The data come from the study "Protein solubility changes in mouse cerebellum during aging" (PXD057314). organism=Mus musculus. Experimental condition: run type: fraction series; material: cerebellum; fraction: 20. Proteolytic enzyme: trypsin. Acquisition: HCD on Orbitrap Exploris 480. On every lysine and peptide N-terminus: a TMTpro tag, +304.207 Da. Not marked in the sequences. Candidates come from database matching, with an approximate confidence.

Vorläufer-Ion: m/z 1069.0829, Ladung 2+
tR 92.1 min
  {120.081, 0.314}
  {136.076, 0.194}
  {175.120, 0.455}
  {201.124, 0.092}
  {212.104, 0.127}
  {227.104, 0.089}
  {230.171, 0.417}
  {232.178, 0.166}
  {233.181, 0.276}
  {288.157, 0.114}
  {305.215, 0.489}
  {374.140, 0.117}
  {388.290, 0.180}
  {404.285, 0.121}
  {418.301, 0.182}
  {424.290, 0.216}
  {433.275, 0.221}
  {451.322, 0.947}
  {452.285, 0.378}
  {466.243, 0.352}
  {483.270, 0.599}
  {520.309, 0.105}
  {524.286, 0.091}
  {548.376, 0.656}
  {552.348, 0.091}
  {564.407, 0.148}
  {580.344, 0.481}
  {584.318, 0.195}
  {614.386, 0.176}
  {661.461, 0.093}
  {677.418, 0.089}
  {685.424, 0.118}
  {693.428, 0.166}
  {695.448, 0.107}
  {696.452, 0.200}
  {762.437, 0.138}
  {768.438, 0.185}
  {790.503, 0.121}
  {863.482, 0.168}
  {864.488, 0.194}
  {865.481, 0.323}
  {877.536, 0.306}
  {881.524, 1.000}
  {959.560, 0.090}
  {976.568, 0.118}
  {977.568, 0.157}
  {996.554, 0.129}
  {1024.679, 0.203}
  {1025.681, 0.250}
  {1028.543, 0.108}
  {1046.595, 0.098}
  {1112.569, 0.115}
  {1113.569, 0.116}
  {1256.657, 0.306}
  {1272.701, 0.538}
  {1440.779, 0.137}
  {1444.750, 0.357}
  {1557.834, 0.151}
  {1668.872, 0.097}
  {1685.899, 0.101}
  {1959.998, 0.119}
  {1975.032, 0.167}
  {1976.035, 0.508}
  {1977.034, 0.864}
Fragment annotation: y8 at 881.524 | y4 at 483.270 | y11 at 1272.701 | cleaved tag at 305.215 | b2 at 580.344 | y1 at 175.120 | b1 at 452.285 | y13 at 1444.750 | y4-NH3 at 466.243 | b5 at 865.481 | imm(F) at 120.081 | b8 at 1256.657 | a1 at 424.290 | y5 at 584.318 | imm(Y) at 136.076 | y7 at 768.438 | b3 at 693.428 | y14 at 1557.834 | b10 at 1440.779 | y9 at 996.554 | int(PN) at 212.104 | b6 at 1028.543 | y15 at 1685.899 | y15-NH3 at 1668.872 | a2 at 552.348
Proposed peptide: FQIGDYLDIAITPPNR
Confidence in the match: strong, 90%
Calculated mass: 2136.1540 Da | Precursor error: -1.3 ppm | Matched intensity: 47% | Backbone bonds with an ion: 12 of 15 | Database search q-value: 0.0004 | Neutral mass: 2136.151 Da | Residues the ladder does not order: G4-D5, P13-N15